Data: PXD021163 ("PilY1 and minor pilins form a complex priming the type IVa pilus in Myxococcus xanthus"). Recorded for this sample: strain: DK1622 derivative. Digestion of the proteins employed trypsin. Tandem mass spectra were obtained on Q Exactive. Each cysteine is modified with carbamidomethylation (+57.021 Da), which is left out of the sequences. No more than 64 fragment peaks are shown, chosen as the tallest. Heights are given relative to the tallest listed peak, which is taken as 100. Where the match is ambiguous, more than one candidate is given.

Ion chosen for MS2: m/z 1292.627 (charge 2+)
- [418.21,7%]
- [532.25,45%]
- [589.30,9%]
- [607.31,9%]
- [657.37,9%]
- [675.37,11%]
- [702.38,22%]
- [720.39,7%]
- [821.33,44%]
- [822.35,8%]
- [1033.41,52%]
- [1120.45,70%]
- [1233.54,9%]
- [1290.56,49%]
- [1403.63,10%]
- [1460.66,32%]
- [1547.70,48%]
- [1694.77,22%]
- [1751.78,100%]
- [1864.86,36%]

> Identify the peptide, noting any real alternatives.
LATGYTLLGFSGLGLSPDSSDNQDR
Confidence: 99%
Lower-ranked matches: none close

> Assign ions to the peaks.
418.21,y3
532.25,y4
589.30,b6-H2O
607.31,b6
702.38,b7-H2O
720.39,b7
821.33,y7
1033.41,y9
1120.45,y10
1233.54,y11
1290.56,y12
1403.63,y13
1460.66,y14
1547.70,y15
1694.77,y16
1751.78,y17
1864.86,y18

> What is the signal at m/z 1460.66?
mz=1460.66; ion=y14; description=the last 14 residues (GLGLSPDSSDNQDR), charge 1+

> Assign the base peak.
Assignment for m/z 1751.78: y17, i.e. the last 17 residues (GFSGLGLSPDSSDNQDR), charge 1+.

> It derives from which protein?
Flagellar motor protein (MXAN_4440, Q1D412), residues 1165 to 1189.

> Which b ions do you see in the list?
b6 and b7.